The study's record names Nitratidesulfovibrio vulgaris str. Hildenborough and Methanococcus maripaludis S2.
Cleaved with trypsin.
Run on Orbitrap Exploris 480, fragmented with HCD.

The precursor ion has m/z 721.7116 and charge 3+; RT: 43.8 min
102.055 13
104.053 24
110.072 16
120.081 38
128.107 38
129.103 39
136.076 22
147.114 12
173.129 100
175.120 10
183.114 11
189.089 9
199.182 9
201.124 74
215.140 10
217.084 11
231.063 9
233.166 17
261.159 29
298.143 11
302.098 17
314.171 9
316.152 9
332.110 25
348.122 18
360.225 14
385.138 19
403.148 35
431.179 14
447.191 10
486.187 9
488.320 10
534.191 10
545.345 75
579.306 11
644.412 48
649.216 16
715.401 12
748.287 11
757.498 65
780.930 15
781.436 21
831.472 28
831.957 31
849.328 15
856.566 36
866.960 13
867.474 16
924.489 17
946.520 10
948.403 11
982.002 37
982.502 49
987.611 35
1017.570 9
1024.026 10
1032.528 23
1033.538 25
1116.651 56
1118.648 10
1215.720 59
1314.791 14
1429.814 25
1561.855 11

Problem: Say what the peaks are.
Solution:
- 102.055: immonium E
- 104.053: immonium M
- 129.103: y1-H2O
- 147.114: y1
- 173.129: a2
- 183.114: b2-H2O
- 189.089: int. TD-CO
- 201.124: b2
- 217.084: int. TD
- 231.063: int. DD
- 261.159: y2
- 298.143: b3-H2O
- 302.098: int. DDA
- 314.171: int. DVV
- 316.152: b3
- 332.110: int. TDD
- 348.122: int. TMD
- 360.225: y3
- 403.148: int. TDDA
- 431.179: b4
- 447.191: int. TMDV
- 488.320: y4
- 545.345: y5
- 644.412: y6
- 757.498: y7
- 780.930: y14++
- 781.436: y14++ isotope
- 849.328: b8
- 856.566: y8
- 924.489: y17++
- 948.403: b9
- 982.002: y18++
- 982.502: y18++ isotope
- 987.611: y9
- 1032.528: y19++
- 1116.651: y10
- 1215.720: y11
- 1314.791: y12
- 1429.814: y13

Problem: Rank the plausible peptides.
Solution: {"VTDDATMDVVEMVLVGKVNK": 0.99}

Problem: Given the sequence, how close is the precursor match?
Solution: Calculated m/z: 721.7060; error: +7.7 ppm.

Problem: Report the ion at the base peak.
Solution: The ion a2 accounts for m/z 173.129: the first 2 residues (VT), charge 1+, minus CO.